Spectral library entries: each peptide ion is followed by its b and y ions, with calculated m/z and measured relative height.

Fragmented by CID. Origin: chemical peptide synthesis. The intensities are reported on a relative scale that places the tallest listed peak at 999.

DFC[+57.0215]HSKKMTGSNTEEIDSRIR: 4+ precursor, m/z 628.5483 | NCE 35
175.119,3 y1
177.784,2 y4³⁺
216.126,17 y5³⁺
253.821,17 y6³⁺
259.111,20 b6³⁺
263.103,41 b2
266.172,698 y4²⁺
288.203,50 y2
301.810,10 b7³⁺
323.685,22 y5²⁺
324.116,16 b5²⁺
345.490,12 b8³⁺
373.532,24 y9³⁺
379.172,23 b9³⁺
380.227,163 y6²⁺
388.163,25 b6²⁺
398.179,21 b10³⁺
411.546,24 y10³⁺
423.133,62 b3
427.190,42 b11³⁺
440.557,48 y11³⁺
444.304,12 y3
444.749,205 y7²⁺
452.211,217 b7²⁺
459.564,38 y12³⁺
465.204,46 b12³⁺
493.246,34 y13³⁺
509.270,182 y8²⁺
517.731,188 b8²⁺
531.336,202 y4
536.926,58 y14³⁺
560.192,154 b4
568.255,256 b9²⁺
579.625,333 y15³⁺
596.766,363 b10²⁺
616.815,379 y10²⁺
622.323,100 y16³⁺
622.610,42 b16³⁺
640.282,44 b11²⁺
646.363,46 y5
647.224,96 b5
651.334,256 y17³⁺
660.331,231 y11²⁺
688.842,694 y12²⁺
689.963,192 b18³⁺
697.020,562 y18³⁺
697.303,562 b12²⁺
739.366,999 y13²⁺
747.827,58 b13²⁺
750.364,623 y19³⁺
759.447,125 y6
775.319,131 b6
779.691,141 b20³⁺
799.386,60 y20³⁺
804.886,895 y14²⁺
812.348,182 b14²⁺
868.933,142 y15²⁺
876.869,119 b15²⁺
888.490,35 y7
903.414,61 b7
933.411,102 b16²⁺
976.497,41 y17²⁺
990.925,454 b17²⁺
1017.532,13 y8
1034.441,8 b18²⁺
1034.455,8 b8
1118.580,6 y9
1135.502,5 b9
1192.524,3 b10
1232.623,1 y10
1279.556,2 b11
1393.599,1 b12
1494.646,1 b13

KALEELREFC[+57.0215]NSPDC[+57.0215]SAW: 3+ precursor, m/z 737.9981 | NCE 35
205.097,1 y1
276.134,14 y2
313.223,1 b3
342.700,1 b6²⁺
363.166,4 y3
420.751,5 b7²⁺
442.266,1 b4
485.272,4 b8²⁺
523.197,8 y4
558.806,23 b9²⁺
571.309,2 b5
638.224,3 y5
638.821,23 b10²⁺
684.393,5 b6
695.843,41 b11²⁺
787.885,5 b13²⁺
821.343,1 y13²⁺
822.309,11 y7
840.494,1 b7
845.399,34 b14²⁺
885.864,2 y14²⁺
925.414,61 b15²⁺
936.352,8 y8
950.385,4 y15²⁺
968.930,99 b16²⁺
1004.449,999 b17²⁺
1006.927,12 y16²⁺
1042.446,2 y17²⁺
1096.382,8 y9
1116.605,1 b9
1243.451,1 y10
1276.635,1 b10
1372.493,1 y11
1390.678,1 b11
1477.710,1 b12

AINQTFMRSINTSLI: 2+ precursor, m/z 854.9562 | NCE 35
245.186,19 y2
299.171,23 b3
332.218,33 y3
427.230,23 b4
433.266,59 y4
517.787,6 y9²⁺
528.278,55 b5
547.309,108 y5
581.805,27 b10²⁺
591.321,29 y10²⁺
660.393,86 y6
675.346,71 b6
689.351,317 b12²⁺
732.867,670 b13²⁺
747.425,71 y7
762.896,180 y13²⁺
789.409,999 b14²⁺
806.387,155 b7
819.438,150 y14²⁺
903.526,162 y8
962.488,151 b8
1034.566,77 y9
1049.520,105 b9
1162.604,631 b10
1181.635,48 y10
1276.647,262 b11
1282.682,12 y11
1377.694,315 b12
1464.726,77 b13